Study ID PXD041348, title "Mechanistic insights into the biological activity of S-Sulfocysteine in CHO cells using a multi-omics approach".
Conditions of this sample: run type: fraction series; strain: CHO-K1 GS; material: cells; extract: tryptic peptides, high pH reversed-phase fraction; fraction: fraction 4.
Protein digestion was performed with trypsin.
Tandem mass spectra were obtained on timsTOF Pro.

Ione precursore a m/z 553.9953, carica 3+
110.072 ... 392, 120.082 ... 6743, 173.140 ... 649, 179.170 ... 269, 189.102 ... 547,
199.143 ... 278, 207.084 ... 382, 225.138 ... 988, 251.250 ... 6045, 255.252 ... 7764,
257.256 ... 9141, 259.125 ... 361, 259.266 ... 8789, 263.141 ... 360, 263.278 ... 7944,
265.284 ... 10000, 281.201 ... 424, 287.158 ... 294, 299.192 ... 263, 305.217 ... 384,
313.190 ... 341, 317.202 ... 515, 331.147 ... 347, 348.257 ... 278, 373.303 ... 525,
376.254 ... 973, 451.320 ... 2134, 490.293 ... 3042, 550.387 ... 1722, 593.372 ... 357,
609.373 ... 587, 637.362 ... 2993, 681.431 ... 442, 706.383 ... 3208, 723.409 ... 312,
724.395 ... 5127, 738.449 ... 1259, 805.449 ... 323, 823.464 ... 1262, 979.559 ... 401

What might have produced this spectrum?
[TMTpro]-ANFSVVGMVK[TMTpro], 99%

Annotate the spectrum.
F immonium 120.082, cleaved tag 305.217, a1 348.257, b1 376.254, y1 451.320, b2 490.293, y2 550.387, a3 609.373, b3 637.362, y3 681.431, b4-H2O 706.383, b4 724.395, y4 738.449, b5-H2O 805.449, b5 823.464, b7 979.559

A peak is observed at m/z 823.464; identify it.
Peak at m/z 823.464, assigned b5: the first 5 residues (ANFSV), charge 1+.

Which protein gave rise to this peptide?
Wolframin (Wfs1, G3GWD5), residues 617 to 626.

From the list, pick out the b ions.
b1, b2, b3, b4, b5 and b7.